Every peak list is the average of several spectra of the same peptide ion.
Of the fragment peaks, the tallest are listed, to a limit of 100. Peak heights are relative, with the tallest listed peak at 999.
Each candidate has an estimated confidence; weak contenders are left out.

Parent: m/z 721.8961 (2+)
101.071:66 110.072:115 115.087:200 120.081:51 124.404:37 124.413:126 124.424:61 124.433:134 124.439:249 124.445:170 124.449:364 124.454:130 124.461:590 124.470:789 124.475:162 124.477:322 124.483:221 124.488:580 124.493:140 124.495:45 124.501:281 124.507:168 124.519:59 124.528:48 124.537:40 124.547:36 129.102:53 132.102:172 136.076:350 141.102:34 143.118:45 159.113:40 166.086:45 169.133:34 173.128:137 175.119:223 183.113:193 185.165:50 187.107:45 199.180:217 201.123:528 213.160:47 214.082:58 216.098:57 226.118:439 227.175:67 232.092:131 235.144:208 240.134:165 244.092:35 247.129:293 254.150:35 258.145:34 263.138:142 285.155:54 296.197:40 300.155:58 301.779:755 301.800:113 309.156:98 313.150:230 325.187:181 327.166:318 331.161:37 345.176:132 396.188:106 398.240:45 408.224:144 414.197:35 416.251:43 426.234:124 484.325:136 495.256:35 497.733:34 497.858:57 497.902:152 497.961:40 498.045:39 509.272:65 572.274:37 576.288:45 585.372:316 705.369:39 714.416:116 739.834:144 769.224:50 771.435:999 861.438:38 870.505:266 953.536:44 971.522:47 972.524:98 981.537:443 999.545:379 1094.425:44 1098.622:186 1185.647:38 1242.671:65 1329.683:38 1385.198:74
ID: LSGSVT[Formyl]VGETPVIR
Probability: 99%
Next best: nothing close
PTMs: formylation on T6
Molecular formula: C62H107N17O22
Calculated monoisotopic mass: 1441.7777 Da
Backbone bonds with an ion: 10 of 13
Source protein: PTS system glucose-specific EIIA component (crr, P69783)
Organism: Escherichia coli
Ion assignments: 173.128 a2+, 175.119 y1+, 183.113 b2-H2O+, 201.123 b2+, 214.082 int SGS-H2O, 232.092 int SGS, 240.134 b3-H2O+, 258.145 b3+, 327.166 b4-H2O+, 331.161 int SGSV, 345.176 b4+, 426.234 b5-H2O+, 484.325 y4+, 585.372 y5+, 714.416 y6+, 771.435 y7+, 870.505 y8+, 981.537 y9-H2O+, 999.545 y9+, 1098.622 y10+, 1185.647 y11+, 1242.671 y12+

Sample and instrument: Biological source: Escherichia coli. Fragmentation mode: HCD.